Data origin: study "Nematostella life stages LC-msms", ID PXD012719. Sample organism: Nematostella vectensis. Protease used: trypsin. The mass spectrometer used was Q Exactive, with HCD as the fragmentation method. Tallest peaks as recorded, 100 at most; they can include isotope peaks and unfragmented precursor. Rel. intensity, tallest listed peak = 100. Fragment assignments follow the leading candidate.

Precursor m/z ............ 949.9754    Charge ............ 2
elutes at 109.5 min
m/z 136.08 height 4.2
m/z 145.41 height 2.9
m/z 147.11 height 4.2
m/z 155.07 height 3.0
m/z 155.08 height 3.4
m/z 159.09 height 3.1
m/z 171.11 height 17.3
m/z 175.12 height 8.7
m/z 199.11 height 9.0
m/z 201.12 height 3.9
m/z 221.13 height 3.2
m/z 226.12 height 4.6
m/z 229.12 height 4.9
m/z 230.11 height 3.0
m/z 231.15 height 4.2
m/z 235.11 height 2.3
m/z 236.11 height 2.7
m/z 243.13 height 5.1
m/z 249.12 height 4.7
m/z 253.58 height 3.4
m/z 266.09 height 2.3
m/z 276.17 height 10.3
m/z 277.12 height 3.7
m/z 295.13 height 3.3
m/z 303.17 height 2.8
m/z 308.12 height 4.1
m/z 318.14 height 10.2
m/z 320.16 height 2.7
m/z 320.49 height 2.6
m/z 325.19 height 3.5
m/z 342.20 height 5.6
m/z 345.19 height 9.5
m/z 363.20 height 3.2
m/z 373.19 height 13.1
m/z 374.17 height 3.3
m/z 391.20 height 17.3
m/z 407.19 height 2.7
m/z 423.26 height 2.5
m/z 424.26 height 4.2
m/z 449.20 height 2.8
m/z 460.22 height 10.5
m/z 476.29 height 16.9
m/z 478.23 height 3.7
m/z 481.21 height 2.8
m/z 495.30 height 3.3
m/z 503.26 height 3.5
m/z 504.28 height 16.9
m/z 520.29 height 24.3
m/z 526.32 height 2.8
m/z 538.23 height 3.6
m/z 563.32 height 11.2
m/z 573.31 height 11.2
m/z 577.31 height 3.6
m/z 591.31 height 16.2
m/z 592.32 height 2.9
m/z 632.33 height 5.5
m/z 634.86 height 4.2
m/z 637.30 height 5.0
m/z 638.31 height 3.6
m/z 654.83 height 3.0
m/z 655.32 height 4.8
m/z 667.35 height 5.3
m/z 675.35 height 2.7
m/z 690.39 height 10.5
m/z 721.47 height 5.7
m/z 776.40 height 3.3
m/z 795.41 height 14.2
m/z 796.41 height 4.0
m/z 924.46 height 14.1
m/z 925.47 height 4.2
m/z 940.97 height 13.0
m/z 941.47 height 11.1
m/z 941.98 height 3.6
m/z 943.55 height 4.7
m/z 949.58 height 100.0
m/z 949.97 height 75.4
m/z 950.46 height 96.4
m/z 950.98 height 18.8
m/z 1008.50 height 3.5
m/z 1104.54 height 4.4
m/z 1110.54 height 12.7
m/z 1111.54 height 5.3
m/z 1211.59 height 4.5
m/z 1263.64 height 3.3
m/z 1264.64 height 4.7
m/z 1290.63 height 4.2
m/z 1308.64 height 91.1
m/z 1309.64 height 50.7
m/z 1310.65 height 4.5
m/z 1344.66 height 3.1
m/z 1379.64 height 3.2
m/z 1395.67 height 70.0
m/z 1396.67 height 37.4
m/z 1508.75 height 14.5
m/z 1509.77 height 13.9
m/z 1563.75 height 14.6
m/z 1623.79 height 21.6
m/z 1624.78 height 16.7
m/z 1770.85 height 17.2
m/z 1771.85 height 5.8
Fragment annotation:
175.12	y1 +R
520.29	y4 +PTF
667.35	y5 +F
795.41	y6 +Q
924.46	y7 +E
1110.54	y8 +W
1211.59	y9 +T
1308.64	y10 +P
654.83	y10^2
1395.67	y11 +S
1508.75	y12 +I
1623.79	y13 +D
1770.85	y14 +F
276.17	b2 +KF
391.20	b3 +D
504.28	b4 +I
591.31	b5 +S
1104.54	b9
1379.64	b11 +QF
503.26	y4-NH3
1290.63	y10-H2O
373.19	b3-H2O
374.17	b3-NH3
573.31	b5-H2O
363.20	a3
563.32	a5
940.97	prec-H2O^2
949.97	prec^2
171.11	internal PT-CO
199.11	internal PT
201.12	internal IS
221.13	internal TF-CO
229.12	internal DI
249.12	internal TF
159.09	W immonium
592.32	b5 iso1
796.41	y6 iso1
925.47	y7 iso1
941.47	prec-H2O^2 iso1
941.98	prec-H2O^2 iso2
1111.54	y8 iso1
1309.64	y10 iso1
1310.65	y10 iso2
1396.67	y11 iso1
1509.77	y12 iso1
1624.78	y13 iso1
1771.85	y14 iso1
Suggested sequence: KFDISPTWEQFPTFR (confidence 0.99)
Theoretical neutral mass: 1897.9363 Da; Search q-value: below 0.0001; Neutral mass: 1897.936 Da